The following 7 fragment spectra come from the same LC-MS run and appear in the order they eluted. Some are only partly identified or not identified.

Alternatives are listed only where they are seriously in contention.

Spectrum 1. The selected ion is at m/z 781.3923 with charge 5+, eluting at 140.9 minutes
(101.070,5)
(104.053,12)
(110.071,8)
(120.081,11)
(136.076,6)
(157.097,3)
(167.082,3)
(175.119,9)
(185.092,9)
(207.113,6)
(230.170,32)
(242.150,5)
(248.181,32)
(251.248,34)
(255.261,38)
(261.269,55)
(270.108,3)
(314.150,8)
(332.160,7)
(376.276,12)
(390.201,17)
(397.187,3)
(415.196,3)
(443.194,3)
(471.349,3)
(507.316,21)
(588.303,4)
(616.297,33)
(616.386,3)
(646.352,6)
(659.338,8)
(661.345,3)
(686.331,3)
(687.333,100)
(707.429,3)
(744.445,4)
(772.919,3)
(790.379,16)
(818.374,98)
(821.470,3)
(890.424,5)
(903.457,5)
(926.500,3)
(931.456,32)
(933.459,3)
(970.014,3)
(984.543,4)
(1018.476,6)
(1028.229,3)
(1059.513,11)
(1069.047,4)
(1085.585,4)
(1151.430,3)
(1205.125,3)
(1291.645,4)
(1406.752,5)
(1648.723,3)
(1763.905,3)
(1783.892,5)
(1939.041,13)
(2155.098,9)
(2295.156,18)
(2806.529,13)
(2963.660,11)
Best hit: (tmt)-FRC(cam)P(ox)EALLQPSFLGMESAGIHETTYNSIMK(tmt) selected as M+1, probability 0.20 / (tmt)-FRC(cam)PEALLQP(ox)SFLGMESAGIHETTYNSIMK(tmt) selected as M+1, probability 0.20 / (tmt)-FRC(cam)PEALLQPSFLGM(ox)ESAGIHETTYNSIMK(tmt) selected as M+1, probability 0.10 / (tmt)-FRC(cam)PEALLQ(deam)PSFLGM(ox)ESAGIHETTYNSIMK(tmt), probability 0.10 / something unlisted, probability 0.40
Ions assigned for the leading candidate:
| m/z | ion |
|---|---|
| 230.170 | intact tag |
| 507.316 | y2 |
| 376.276 | y1 |
| 104.053 | imm(M) |
| 120.081 | imm(F) |
| 110.071 | imm(H) |
| 136.076 | imm(Y) |
| 101.070 | imm(Q) |
| 984.543 | y6 |
| 1085.585 | y7 |
| 821.470 | y5 |
| 707.429 | y4 |
| 1763.905 | y14-NH3 |
| 772.919 | b11++ |

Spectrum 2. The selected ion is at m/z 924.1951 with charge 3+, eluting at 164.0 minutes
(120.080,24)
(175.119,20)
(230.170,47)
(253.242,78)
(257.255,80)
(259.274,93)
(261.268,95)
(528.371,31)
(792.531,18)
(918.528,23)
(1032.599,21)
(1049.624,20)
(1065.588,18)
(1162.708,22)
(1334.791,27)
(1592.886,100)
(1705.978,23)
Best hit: GLK(tmt)MSATFIGNSTAIQEIFK(tmt)R, probability 0.45 / GLK(tmt)MSATFIGNSTAIQELFK(tmt)R, probability 0.45
Ions assigned for the leading candidate:
| m/z | ion |
|---|---|
| 1592.886 | y12 |
| 230.170 | intact tag |
| 528.371 | b3 |
| 1334.791 | y9 |
| 120.080 | imm(F) |
| 918.528 | b7 |
| 1705.978 | y13 |
| 1162.708 | y7 |
| 1032.599 | y6-NH3 |
| 1049.624 | y6 |
| 175.119 | y1 |
| 792.531 | y4 |
| 1065.588 | b8 |

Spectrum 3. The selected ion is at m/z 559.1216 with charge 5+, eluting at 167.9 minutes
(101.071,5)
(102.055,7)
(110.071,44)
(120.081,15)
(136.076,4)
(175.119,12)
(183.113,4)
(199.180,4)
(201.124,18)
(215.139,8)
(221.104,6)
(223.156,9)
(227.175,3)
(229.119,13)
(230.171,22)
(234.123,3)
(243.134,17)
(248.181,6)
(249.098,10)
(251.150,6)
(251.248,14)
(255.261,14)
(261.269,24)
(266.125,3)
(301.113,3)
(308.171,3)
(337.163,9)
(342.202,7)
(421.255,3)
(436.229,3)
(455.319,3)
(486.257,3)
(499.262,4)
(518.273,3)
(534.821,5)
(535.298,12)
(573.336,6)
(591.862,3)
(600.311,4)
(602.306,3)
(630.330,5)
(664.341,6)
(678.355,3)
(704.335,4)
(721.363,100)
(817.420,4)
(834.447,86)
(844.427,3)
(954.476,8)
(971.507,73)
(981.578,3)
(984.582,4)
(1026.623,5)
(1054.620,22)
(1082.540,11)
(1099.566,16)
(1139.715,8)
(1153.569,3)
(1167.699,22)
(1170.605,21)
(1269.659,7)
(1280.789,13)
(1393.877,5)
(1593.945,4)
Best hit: VENRTPK(tmt)LILEVAQHLGENFVR, probability 0.99
Formula: C122[13C]4H208N35[15N]O35
Calculated mass: 2790.5707 Da
Backbone bonds with an ion: 17 of 21
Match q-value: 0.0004
Source protein: ATP synthase subunit beta (MGAL_10B034457, A0A8B6H7T7)
Ions assigned:
| m/z | ion |
|---|---|
| 721.363 | y6 |
| 834.447 | y7 |
| 971.507 | y8 |
| 110.071 | imm(H) |
| 230.171 | intact tag |
| 1167.699 | b8 |
| 1054.620 | b7 |
| 1170.605 | y10 |
| 201.124 | a2 |
| 243.134 | int(LE) |
| 1099.566 | y9 |
| 120.081 | imm(F) |
| 229.119 | b2 |
| 1280.789 | b9 |
| 535.298 | y4 |
| 175.119 | y1 |
| 1082.540 | y9-NH3 |
| 337.163 | int(AQH) |
| 223.156 | int(HL-CO) |
| 215.139 | int(LE-CO) |
| 1139.715 | a8 |
| 954.476 | y8-NH3 |
| 1269.659 | y11 |
| 342.202 | int(LEV) |
| 102.055 | imm(E) |
| 251.150 | int(HL) |
| 664.341 | y5 |
| 1393.877 | b10 |
| 1026.623 | a7 |
| 101.071 | imm(Q) |
| 817.420 | y7-NH3 |
| 199.180 | int(LI-CO) |
| 600.311 | b5 |
| 499.262 | b4 |
| 704.335 | y6-NH3 |
| 308.171 | int(HLG) |
| 436.229 | int(VAQH) |
| 421.255 | y3 |
| 455.319 | int(PK(tmt)) |
| 301.113 | int(GEN) |
| 486.257 | y8++ |
| 227.175 | int(LI) |
| 518.273 | y4-NH3 |
| 1153.569 | y10-NH3 |
| 266.125 | int(QH) |

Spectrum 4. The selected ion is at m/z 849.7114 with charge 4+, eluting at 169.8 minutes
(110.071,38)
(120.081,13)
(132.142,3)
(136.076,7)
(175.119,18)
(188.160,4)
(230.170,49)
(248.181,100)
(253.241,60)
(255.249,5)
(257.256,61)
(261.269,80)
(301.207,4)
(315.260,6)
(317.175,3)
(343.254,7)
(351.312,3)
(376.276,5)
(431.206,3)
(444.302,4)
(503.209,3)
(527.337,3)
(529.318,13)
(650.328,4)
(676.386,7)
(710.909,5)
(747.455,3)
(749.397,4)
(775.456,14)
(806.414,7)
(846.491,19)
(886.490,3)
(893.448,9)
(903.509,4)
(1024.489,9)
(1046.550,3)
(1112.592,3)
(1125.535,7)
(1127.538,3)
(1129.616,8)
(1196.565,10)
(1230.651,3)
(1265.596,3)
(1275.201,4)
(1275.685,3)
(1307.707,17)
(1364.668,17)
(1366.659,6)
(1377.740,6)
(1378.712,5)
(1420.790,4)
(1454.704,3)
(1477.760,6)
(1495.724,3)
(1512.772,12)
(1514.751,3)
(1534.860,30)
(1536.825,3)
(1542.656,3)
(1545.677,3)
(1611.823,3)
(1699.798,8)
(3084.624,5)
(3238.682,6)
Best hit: (tmt)-LK(tmt)LSTPSYGDLNHLVSSTMSGVTTC(cam)LR, probability 0.90
Formula: C141[13C]8H249N37[15N]2O46S2
Calculated mass: 3394.7994 Da
Backbone bonds with an ion: 8 of 26
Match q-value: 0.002
Source protein: Tubulin beta chain (MGAL_10B026254, A0A8B6DKT5)
Ions assigned:
| m/z | ion |
|---|---|
| 230.170 | intact tag |
| 110.071 | imm(H) |
| 175.119 | y1 |
| 1024.489 | y9 |
| 893.448 | y8 |
| 136.076 | imm(Y) |
| 343.254 | b1 |
| 1125.535 | y10 |
| 806.414 | y7 |
| 315.260 | a1 |
| 650.328 | y5 |
| 749.397 | y6 |
| 431.206 | y3-NH3 |

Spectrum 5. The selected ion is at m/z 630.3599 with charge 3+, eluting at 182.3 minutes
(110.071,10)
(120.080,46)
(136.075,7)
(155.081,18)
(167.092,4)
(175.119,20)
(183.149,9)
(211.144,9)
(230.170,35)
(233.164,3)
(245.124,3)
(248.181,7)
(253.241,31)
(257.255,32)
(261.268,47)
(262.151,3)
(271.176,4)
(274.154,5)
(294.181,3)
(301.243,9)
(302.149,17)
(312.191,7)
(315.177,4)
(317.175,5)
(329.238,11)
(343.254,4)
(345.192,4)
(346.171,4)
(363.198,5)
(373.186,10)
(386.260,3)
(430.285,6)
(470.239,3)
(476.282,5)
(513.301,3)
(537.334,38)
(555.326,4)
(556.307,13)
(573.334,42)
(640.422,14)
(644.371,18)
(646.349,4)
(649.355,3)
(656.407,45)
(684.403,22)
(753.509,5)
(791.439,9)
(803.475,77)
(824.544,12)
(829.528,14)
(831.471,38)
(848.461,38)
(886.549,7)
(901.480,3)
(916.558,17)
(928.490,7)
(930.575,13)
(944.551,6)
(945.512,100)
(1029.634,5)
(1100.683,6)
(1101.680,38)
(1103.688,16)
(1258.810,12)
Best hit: (tmt)-LH(cam)FFIPGFAPLTSR, probability 0.90
Formula: C89[13C]4H138N21[15N]O20
Calculated mass: 1888.0562 Da
Backbone bonds with an ion: 13 of 13
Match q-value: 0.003
Ions assigned:
| m/z | ion |
|---|---|
| 945.512 | y9 |
| 803.475 | a4 |
| 120.080 | imm(F) |
| 656.407 | a3 |
| 573.334 | y5 |
| 537.334 | b2 |
| 848.461 | y8 |
| 831.471 | b4 |
| 230.170 | intact tag |
| 684.403 | b3 |
| 175.119 | y1 |
| 155.081 | int(PG) |
| 644.371 | y6 |
| 916.558 | a5 |
| 302.149 | int(PGF) |
| 556.307 | y5-NH3 |
| 110.071 | imm(H) |
| 373.186 | int(PGFA) |
| 183.149 | int(IP-CO) |
| 791.439 | y7 |
| 211.144 | int(IP) |
| 928.490 | y9-NH3 |
| 312.191 | int(PLT) |
| 944.551 | b5 |
| 476.282 | y4 |
| 363.198 | y3 |
| 346.171 | y3-NH3 |
| 555.326 | y5-H2O |
| 345.192 | y3-H2O |
| 343.254 | b1 |
| 470.239 | int(PGFAP) |
| 294.181 | int(PLT-H2O) |
| 262.151 | y2 |
| 245.124 | y2-NH3 |

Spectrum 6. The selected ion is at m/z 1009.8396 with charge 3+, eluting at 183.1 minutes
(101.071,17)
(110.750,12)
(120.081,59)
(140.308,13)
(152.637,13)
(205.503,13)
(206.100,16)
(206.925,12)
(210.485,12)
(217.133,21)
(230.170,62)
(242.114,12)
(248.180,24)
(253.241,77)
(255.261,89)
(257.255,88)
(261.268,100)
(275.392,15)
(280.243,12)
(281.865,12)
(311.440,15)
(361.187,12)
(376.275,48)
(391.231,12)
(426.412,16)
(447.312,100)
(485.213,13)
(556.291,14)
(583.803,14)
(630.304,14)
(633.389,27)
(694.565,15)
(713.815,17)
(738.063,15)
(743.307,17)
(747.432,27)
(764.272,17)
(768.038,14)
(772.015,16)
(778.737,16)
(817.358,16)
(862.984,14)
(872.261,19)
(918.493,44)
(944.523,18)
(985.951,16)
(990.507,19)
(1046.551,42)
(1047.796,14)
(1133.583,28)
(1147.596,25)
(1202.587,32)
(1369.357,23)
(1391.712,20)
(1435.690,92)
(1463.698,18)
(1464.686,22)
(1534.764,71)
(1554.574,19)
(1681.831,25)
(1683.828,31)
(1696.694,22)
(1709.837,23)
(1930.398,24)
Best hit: SGPFGQLFRPDNFVFGQSGAGNNWAK(tmt), probability 0.45 / SGPFGQIFRPDNFVFGQSGAGNNWAK(tmt), probability 0.45
Ions assigned for the leading candidate:
| m/z | ion |
|---|---|
| 447.312 | y2 |
| 230.170 | intact tag |
| 120.081 | imm(F) |
| 376.275 | y1 |
| 918.493 | y6 |
| 1046.551 | y8 |
| 1202.587 | b11 |
| 1133.583 | y9 |
| 633.389 | y3 |
| 747.432 | y4 |
| 1681.831 | a15 |
| 1709.837 | b15 |
| 990.507 | b9 |
| 1463.698 | b13 |
| 101.071 | imm(Q) |
| 242.114 | b3 |
| 361.187 | int(NFV) |

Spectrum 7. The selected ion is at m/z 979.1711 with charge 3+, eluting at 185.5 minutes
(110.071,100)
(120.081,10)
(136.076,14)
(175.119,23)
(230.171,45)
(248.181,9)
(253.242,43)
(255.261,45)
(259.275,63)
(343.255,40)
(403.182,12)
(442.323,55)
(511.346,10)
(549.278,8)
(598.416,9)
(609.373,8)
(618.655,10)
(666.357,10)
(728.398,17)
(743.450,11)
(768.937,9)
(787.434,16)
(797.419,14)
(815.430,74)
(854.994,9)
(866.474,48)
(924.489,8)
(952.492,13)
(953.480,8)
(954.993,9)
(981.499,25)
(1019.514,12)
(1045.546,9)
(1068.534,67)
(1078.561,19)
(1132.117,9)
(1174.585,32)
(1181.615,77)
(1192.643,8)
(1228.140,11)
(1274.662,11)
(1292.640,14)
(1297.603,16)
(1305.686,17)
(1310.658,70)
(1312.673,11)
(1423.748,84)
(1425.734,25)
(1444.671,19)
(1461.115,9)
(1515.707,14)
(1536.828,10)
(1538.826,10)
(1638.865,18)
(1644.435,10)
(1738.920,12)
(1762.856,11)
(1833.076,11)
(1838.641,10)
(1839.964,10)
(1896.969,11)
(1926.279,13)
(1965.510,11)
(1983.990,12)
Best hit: (tmt)-LVS(-h2o)C(cam)GSHSGTTTLLELSDSLYSLQR, probability 0.90
Formula: C123[13C]4H208N33[15N]O43S
Calculated mass: 2934.4960 Da
Backbone bonds with an ion: 17 of 24
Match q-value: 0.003
Source protein: Dynein intermediate chain 2, axonemal (MGAL_10B003073, A0A8B6HJV7)
Ions assigned:
| m/z | ion |
|---|---|
| 110.071 | imm(H) |
| 1423.748 | y12 |
| 1181.615 | y10 |
| 815.430 | b6 |
| 1310.658 | y11 |
| 1068.534 | y9 |
| 442.323 | b2 |
| 866.474 | y7 |
| 230.171 | intact tag |
| 343.255 | b1 |
| 981.499 | y8 |
| 175.119 | y1 |
| 728.398 | b5 |
| 787.434 | a6 |
| 136.076 | imm(Y) |
| 1292.640 | y11-H2O |
| 797.419 | b6-H2O |
| 952.492 | b7 |
| 1738.920 | y15 |
| 403.182 | int(LSDS) |
| 1839.964 | y16 |
| 1536.828 | y13 |
| 511.346 | b3 |
| 666.357 | y5 |
| 924.489 | a7 |

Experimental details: The sample derives from Mytilus galloprovincialis. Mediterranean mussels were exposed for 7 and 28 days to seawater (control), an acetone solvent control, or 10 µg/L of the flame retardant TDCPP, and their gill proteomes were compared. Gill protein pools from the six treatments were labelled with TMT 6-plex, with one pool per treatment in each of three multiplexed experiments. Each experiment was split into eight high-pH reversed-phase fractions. The sample: run type: fraction series; material: gills; mixed conditions: control, solvent control (acetone) and TDCPP 10 µg/L at 7 and 28 days; extract: high pH reversed-phase peptide fraction; fraction: fraction 8. Proteolysis: trypsin. The instrument in this experiment was LTQ Orbitrap Elite.